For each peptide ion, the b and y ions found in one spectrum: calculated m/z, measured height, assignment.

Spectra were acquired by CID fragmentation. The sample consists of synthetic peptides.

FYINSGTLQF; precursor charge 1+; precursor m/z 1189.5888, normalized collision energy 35
407.229 2 y3
424.223 4 b3
538.266 5 b4
565.298 6 y5
625.298 5 b5
652.330 20 y6
682.320 7 b6
766.373 56 y7
783.367 12 b7
879.457 100 y8
896.451 42 b8
1024.510 73 b9
1042.520 16 y9

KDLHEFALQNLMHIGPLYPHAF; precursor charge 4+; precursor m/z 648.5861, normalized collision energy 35
208.443 1 b5³⁺
236.121 2 y4²⁺
237.123 4 y2
244.129 2 b2
247.640 1 b4²⁺
257.466 1 b6³⁺
281.145 2 b7³⁺
312.161 5 b5²⁺
317.653 1 y5²⁺
357.213 2 b3
361.526 1 b9³⁺
374.182 8 y3
374.195 8 y6²⁺
384.538 5 y10³⁺
385.695 19 b6²⁺
399.540 1 b10³⁺
421.214 37 b7²⁺
422.721 17 y7²⁺
428.218 1 y11³⁺
437.235 2 b11³⁺
451.232 7 y8²⁺
465.913 2 y12³⁺
471.235 39 y4
477.756 75 b8²⁺
480.915 2 b12³⁺
494.272 16 b4
507.774 8 y9²⁺
526.601 40 b13³⁺
541.785 45 b9²⁺
546.613 11 y14³⁺
564.296 17 b14³⁺
576.303 22 y10²⁺
583.303 50 b15³⁺
584.308 25 y15³⁺
598.807 17 b10²⁺
607.987 100 y16³⁺
615.654 7 b16³⁺
623.315 14 b5
634.298 26 y5
641.824 3 y11²⁺
653.349 4 b17³⁺
655.349 8 b11²⁺
657.010 3 y17³⁺
698.366 23 y12²⁺
707.703 16 b18³⁺
720.869 22 b12²⁺
745.710 7 y19³⁺
747.382 11 y6
755.387 96 y13²⁺
770.383 11 b6
783.405 13 y20³⁺
785.740 29 b20³⁺
789.398 47 b13²⁺
809.419 24 b21³⁺
819.417 65 y14²⁺
821.747 41 y21³⁺
841.420 37 b7
844.435 28 y7
874.451 30 b15²⁺
875.958 37 y15²⁺
901.457 45 y8
911.477 33 y16²⁺
954.504 13 b8
979.519 29 b17²⁺
985.011 8 y17²⁺
1014.541 16 y9
1049.533 3 y18²⁺
1061.051 15 b18²⁺
1082.563 3 b9
1109.578 1 b19²⁺
1151.600 6 y10
1174.604 1 y20²⁺
1196.606 1 b10
1213.625 1 b21²⁺
1282.640 1 y11
1309.690 1 b11
1395.724 1 y12
1440.730 1 b12

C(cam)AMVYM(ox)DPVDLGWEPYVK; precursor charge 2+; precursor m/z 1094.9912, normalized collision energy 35
363.116 22 b3
409.245 6 y3
462.184 17 b4
506.297 62 y4
553.779 3 y9²⁺
603.314 1 y10²⁺
625.247 11 b5
635.340 32 y5
651.840 1 y11²⁺
709.354 4 y12²⁺
772.283 16 b6
821.419 20 y6
864.403 7 y14²⁺
878.441 100 y7
887.310 39 b7
913.937 13 y15²⁺
979.457 18 y16²⁺
984.362 6 b8
991.525 40 y8
1014.976 7 y17²⁺
1083.431 17 b9
1106.552 25 y9
1198.458 18 b10
1205.620 7 y10
1302.673 86 y11
1311.542 53 b11
1368.563 14 b12
1417.700 63 y12
1554.643 32 b13
1564.735 38 y13
1683.685 63 b14
1727.799 62 y14
1826.867 16 y15
1943.801 5 b16
1957.907 2 y16

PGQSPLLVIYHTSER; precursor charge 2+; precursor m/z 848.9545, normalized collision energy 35
283.140 6 b3
304.162 1 y2
370.172 17 b4
391.194 7 y3
453.227 1 y7²⁺
467.225 2 b5
492.241 18 y4
559.304 2 y9²⁺
580.309 7 b6
603.338 7 b11²⁺
615.846 2 y10²⁺
629.300 40 y5
664.372 17 y11²⁺
693.393 21 b7
697.377 5 b13²⁺
707.888 22 y12²⁺
771.917 22 y13²⁺
792.363 100 y6
792.461 100 b8
905.448 98 y7
905.545 98 b9
1004.516 67 y8
1068.609 16 b10
1117.600 26 y9
1205.668 15 b11
1230.684 11 y10
1306.715 9 b12
1327.737 69 y11
1393.747 2 b13
1414.769 21 y12
1522.790 5 b14
1542.828 1 y13
1599.849 1 y14

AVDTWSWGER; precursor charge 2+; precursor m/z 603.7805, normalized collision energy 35
171.113 1 b2
175.119 10 y1
286.140 25 b3
304.162 14 y2
317.651 8 y5²⁺
361.183 65 y3
387.187 36 b4
410.690 12 y6²⁺
461.214 8 y7²⁺
518.728 46 y8²⁺
547.262 95 y4
568.262 45 y9²⁺
573.267 59 b5
634.294 87 y5
660.299 33 b6
820.374 62 y6
846.378 25 b7
903.400 10 b8
921.421 100 y7
1032.442 24 b9
1036.448 71 y8
1135.517 1 y9

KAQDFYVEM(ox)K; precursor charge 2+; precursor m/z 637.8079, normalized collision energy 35
200.139 7 b2
294.148 54 y2
328.198 7 b3
343.165 1 y5²⁺
377.182 1 b6²⁺
416.699 1 y6²⁺
423.191 14 y3
443.225 83 b4
474.213 2 y7²⁺
491.237 2 b8²⁺
522.259 22 y4
538.242 2 y8²⁺
564.755 2 b9²⁺
573.760 7 y9²⁺
590.293 16 b5
685.323 24 y5
753.357 23 b6
832.391 100 y6
852.425 46 b7
947.418 29 y7
981.468 98 b8
1075.476 28 y8
1128.503 22 b9
1146.514 81 y9

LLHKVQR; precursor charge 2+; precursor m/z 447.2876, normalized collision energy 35
175.119 3 y1
227.175 2 b2
246.668 1 b4²⁺
296.202 1 b5²⁺
303.178 3 y2
334.204 100 y5²⁺
360.232 1 b6²⁺
364.234 12 b3
390.746 11 y6²⁺
402.246 15 y3
492.329 5 b4
530.341 22 y4
591.398 2 b5
667.400 17 y5
719.456 3 b6
780.484 1 y6

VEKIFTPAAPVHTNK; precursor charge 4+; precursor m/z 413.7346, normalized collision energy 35
131.081 1 y2²⁺
147.113 1 y1
167.092 1 y4³⁺
179.110 1 b3²⁺
200.115 1 y5³⁺
229.118 5 b2
232.466 1 y6³⁺
235.652 1 b4²⁺
250.135 1 y4²⁺
261.156 1 y2
309.186 1 b5²⁺
312.175 62 y9³⁺
345.858 14 y10³⁺
348.195 5 y6²⁺
357.213 1 b3
359.710 27 b6²⁺
362.203 2 y3
383.714 4 y7²⁺
394.880 3 y11³⁺
419.233 2 y8²⁺
430.912 1 b12³⁺
443.755 1 b8²⁺
464.594 1 b13³⁺
467.759 100 y9²⁺
470.297 1 b4
475.273 12 y13³⁺
479.274 1 b9²⁺
499.262 1 y4
502.609 1 b14³⁺
518.283 15 y10²⁺
518.288 15 y14³⁺
527.800 1 b10²⁺
591.817 1 y11²⁺
598.331 1 y5
617.366 1 b5
648.359 1 y12²⁺
695.383 2 y6
696.388 2 b13²⁺
712.406 1 y13²⁺
718.413 9 b6
766.421 1 y7
837.458 1 y8
934.510 1 y9
957.540 1 b9

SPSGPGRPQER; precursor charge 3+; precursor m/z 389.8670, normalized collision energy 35
175.119 1 y1
185.092 14 b2
265.140 1 y4²⁺
272.124 1 b3
304.162 1 y2
320.164 1 b7²⁺
329.146 6 b4
343.191 1 y5²⁺
368.690 1 b8²⁺
371.701 2 y6²⁺
420.228 21 y7²⁺
426.198 1 b5
432.220 1 y3
432.720 1 b9²⁺
448.738 31 y8²⁺
483.220 16 b6
492.254 100 y9²⁺
497.241 3 b10²⁺
529.273 1 y4
540.781 5 y10²⁺
639.321 1 b7

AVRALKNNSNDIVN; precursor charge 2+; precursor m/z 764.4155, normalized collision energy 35
327.214 42 b3
345.213 9 y3
511.335 66 b5
534.799 19 b10²⁺
592.313 100 b11²⁺
639.430 73 b6
648.855 84 b12²⁺
679.363 17 y12²⁺
698.389 82 b13²⁺
753.473 5 b7
867.516 22 b8
889.401 9 y8
954.548 15 b9
1068.591 6 b10
1183.618 20 b11
1201.617 21 y11

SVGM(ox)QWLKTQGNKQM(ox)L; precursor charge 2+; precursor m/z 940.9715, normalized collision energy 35
279.137 1 y2
391.165 15 b4
407.196 20 y3
468.234 5 y8²⁺
519.223 7 b5
532.282 4 y9²⁺
535.291 20 y4
616.808 1 b11²⁺
649.334 10 y5
673.830 3 b12²⁺
681.864 9 y11²⁺
705.302 49 b6
706.355 72 y6
801.906 50 b14²⁺
818.387 43 b7
819.411 15 y13²⁺
834.414 22 y7
847.921 86 y14²⁺
875.424 100 b15²⁺
897.456 39 y15²⁺
935.461 1 y8
946.482 6 b8
1047.529 23 b9
1063.556 51 y9
1175.588 36 b10
1176.641 51 y10
1232.609 6 b11
1346.652 17 b12
1362.720 14 y11
1474.747 38 b13
1490.778 5 y12
1602.806 5 b14
1637.814 1 y13

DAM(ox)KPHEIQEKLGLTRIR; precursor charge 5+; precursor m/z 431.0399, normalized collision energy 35
175.119 2 y1
187.071 3 b2
220.150 1 y5³⁺
232.776 1 b6³⁺
239.157 1 y6³⁺
273.180 1 y4²⁺
276.852 3 y7³⁺
288.203 1 y2
313.485 1 b8³⁺
329.722 1 y5²⁺
348.660 1 b6²⁺
358.232 18 y6²⁺
399.185 6 b10³⁺
413.182 2 b7²⁺
414.774 100 y7²⁺
441.884 1 b11³⁺
442.945 8 y11³⁺
444.304 1 y3
462.202 2 b4
469.724 2 b8²⁺
478.822 5 y8²⁺
485.960 7 y12³⁺
498.585 3 b13³⁺
531.646 7 y13³⁺
533.753 1 b9²⁺
536.280 1 b14³⁺
543.343 4 y9²⁺
545.352 1 y4
563.997 27 y14³⁺
598.274 3 b10²⁺
607.372 6 y10²⁺
621.996 1 b16³⁺
655.707 1 y16³⁺
658.436 1 y5
659.691 1 b17³⁺
662.322 2 b11²⁺
663.914 3 y11²⁺
679.386 1 y17³⁺
696.313 1 b6
715.457 1 y6
718.864 1 b12²⁺
728.436 2 y12²⁺
796.965 1 y13²⁺
825.356 1 b7
845.492 1 y14²⁺
938.440 1 b8
1195.541 1 b10